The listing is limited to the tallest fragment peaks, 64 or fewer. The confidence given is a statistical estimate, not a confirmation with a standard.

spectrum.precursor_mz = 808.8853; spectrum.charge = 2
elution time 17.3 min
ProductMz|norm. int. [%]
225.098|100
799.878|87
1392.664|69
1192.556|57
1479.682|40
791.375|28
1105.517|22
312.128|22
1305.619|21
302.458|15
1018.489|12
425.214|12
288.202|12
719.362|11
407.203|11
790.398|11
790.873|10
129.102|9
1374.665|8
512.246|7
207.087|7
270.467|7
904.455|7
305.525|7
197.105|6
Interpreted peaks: 197.105 a2, 207.087 b2-18, 225.098 b2, 288.202 y2, 312.128 b3, 407.203 b4-18, 425.214 b4, 512.246 b5, 719.362 y6, 790.398 y7, 799.878 precursor-18^2, 904.455 y8, 1018.489 y9, 1105.517 y10, 1192.556 y11, 1305.619 y12, 1374.665 y13-18, 1392.664 y13, 1479.682 y14
Proposed peptide: HSSLSSNNASSQELR
Conf.: near certain, 99%
Close rivals: -
Mods: none
Molecular formula: C63H105N23O27
Calculated mass: 1615.7550 Da
Source protein: phenylalanine--tRNA ligase (100124102, A0A7M7G8T4)
Order not fixed by the main ion series: S10-E13, L14-R15

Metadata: The sample is from Nasonia vitripennis. The peptides result from digestion with trypsin. Data were collected on Q Exactive HF.